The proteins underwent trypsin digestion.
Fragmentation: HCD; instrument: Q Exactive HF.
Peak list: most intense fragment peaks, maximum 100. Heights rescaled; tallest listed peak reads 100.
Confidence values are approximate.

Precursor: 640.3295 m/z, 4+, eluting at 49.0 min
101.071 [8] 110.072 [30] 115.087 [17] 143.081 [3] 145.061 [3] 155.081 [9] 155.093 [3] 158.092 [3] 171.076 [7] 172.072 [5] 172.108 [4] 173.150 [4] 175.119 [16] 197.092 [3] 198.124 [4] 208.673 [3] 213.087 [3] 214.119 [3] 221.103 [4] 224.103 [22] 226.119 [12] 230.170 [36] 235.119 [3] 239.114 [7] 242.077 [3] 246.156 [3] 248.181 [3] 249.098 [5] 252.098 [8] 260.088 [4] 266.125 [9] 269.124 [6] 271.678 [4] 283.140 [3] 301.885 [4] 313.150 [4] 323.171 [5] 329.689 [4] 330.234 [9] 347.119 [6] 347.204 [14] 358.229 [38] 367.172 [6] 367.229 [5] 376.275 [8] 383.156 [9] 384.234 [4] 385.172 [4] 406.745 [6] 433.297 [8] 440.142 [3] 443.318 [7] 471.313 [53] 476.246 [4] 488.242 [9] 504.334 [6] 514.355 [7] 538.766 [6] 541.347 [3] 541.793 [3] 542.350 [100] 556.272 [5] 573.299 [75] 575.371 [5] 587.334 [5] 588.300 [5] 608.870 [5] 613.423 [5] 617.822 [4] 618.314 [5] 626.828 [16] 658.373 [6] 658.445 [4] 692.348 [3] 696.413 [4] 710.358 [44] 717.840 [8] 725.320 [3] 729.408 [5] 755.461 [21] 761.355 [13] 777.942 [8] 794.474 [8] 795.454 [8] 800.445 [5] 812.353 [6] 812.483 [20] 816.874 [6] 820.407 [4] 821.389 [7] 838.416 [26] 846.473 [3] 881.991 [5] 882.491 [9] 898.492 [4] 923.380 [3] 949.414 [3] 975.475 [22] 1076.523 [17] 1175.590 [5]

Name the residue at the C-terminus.
Arginine, R.

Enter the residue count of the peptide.
The peptide is 22 residues long.

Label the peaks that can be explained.
y1 at 175.119 | y2 at 246.156 | y3 at 347.204 | y4 at 476.246 | y5 at 573.299 | y6 at 710.358 | y7 at 838.416 | y8 at 975.475 | y8^2 at 488.242 | y9 at 1076.523 | y9^2 at 538.766 | y10 at 1175.590 | y10^2 at 588.300 | y13^2 at 717.840 | y14^2 at 761.355 | b1 at 358.229 | b2 at 471.313 | b3 at 542.350 | b5 at 755.461 | b6 at 812.483 | y1-NH3 at 158.092 | y5-NH3 at 556.272 | y6-H2O at 692.348 | y7-H2O at 820.407 | y7-NH3 at 821.389 | y15-NH3^2 at 816.874 | b6-H2O at 794.474 | b6-NH3 at 795.454 | a1 at 330.234 | a2 at 443.318 | a3 at 514.355 | int(SG) at 145.061 | int(GP) at 155.081 | int(NG) at 172.072 | int(PQ-CO) at 198.124 | int(VN) at 214.119 | int(TH-H2O) at 221.103 | int(PQ) at 226.119 | int(HP) at 235.119 | int(TH) at 239.114 | int(GSD-H2O) at 242.077 | int(GSD) at 260.088 | int(HQ) at 266.125 | int(NGP) at 269.124 | int(GPQ) at 283.140 | int(PQS) at 313.150 | int(SGSD) at 347.119 | int(THQ) at 367.172 | Q immonium at 101.071 | H immonium at 110.072 | intact tag at 230.170

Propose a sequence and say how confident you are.
* [TMT6plex]-QLAVNGPQSGSDVTHQHPETAR 99%

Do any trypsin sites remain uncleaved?
No, none.

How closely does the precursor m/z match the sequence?
The error is +2.1 ppm, given a calculated m/z of 640.3282.

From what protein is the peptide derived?
Beta-taxilin (Txlnb, Q8VBT1), residues 527 to 548.

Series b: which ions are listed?
b1, b2, b3, b5 and b6.